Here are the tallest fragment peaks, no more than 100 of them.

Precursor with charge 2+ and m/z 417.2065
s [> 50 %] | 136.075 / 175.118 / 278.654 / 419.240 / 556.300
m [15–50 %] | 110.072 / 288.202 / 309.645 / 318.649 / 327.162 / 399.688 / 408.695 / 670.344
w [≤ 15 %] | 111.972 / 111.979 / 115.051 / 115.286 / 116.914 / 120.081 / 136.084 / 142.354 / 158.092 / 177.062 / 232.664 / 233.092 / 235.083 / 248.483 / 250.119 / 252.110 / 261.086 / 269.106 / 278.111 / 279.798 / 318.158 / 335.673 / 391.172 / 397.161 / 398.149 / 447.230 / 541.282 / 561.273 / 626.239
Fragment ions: 175.118: y1 +R, 288.202: y2 +L, 419.240: y3 +M, 556.300: y4 +H, 278.654: y4++, 670.344: y5 +N, 335.673: y5++, 278.111: b2 +YN, 158.092: y1-NH3, 327.162: y5-NH3++, 261.086: b2-NH3, 397.161: b3-H2O, 398.149: b3-NH3, 250.119: a2, 408.695: prec-NH3++, 252.110: internal NH, 269.106: internal HM, 110.072: imm. H, 136.075: imm. Y
Leading candidate: YNHMLR (almost certain)
Modifications: none
Precursor mass error: -3.5 ppm
Cleavages seen: 5 of 5
Protein: Protein delta homolog 1 (DLK1, P80370)
Residues: 339-344
Precursor neutral mass: 832.398 Da

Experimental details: Species: Homo sapiens. The protease used was trypsin. The peptide ions were fragmented by HCD.